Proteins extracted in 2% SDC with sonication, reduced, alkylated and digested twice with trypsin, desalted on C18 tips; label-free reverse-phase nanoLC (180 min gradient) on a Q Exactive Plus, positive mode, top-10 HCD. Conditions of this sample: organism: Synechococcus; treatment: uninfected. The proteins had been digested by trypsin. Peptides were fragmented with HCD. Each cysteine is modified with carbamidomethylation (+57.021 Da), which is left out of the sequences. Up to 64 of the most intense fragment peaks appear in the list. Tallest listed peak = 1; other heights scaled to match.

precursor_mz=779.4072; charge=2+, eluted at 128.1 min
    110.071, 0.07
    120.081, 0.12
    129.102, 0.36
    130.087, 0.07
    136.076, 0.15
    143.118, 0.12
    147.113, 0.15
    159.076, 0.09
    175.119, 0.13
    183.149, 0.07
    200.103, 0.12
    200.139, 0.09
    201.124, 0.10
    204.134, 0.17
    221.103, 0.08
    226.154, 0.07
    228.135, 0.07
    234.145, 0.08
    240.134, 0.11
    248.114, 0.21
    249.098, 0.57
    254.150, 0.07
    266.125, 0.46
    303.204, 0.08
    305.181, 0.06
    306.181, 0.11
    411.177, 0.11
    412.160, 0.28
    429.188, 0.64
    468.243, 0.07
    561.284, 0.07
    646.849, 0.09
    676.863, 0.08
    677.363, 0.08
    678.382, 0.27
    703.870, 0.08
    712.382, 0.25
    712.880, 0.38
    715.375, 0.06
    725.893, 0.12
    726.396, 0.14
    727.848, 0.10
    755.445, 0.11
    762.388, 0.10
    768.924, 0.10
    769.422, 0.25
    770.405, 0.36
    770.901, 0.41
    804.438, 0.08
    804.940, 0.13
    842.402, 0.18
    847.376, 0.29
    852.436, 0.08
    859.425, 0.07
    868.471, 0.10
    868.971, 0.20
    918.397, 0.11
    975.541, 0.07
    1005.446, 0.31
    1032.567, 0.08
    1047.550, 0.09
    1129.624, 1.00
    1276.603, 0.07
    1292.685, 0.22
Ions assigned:
* 110.071 = H immonium
* 129.102 = y1-H2O
* 130.087 = y1-NH3
* 136.076 = Y immonium
* 147.113 = y1
* 159.076 = internal AS
* 201.124 = internal SL
* 234.145 = y2
* 248.114 = b2-H2O
* 249.098 = b2-NH3
* 266.125 = b2
* 305.181 = y3
* 411.177 = b3-H2O
* 412.160 = b3-NH3
* 429.188 = b3
* 468.243 = y4
* 646.849 = y12++
* 678.382 = y6
* 715.375 = y13++
* 770.405 = prec-H2O++
* 770.901 = prec-NH3++
* 975.541 = y9
* 1032.567 = y10
* 1129.624 = y11
* 1292.685 = y12
Potential peptides:
1. QHYPGPSLPIYASK 99%
PTMs: none
Intensity explained: 55%
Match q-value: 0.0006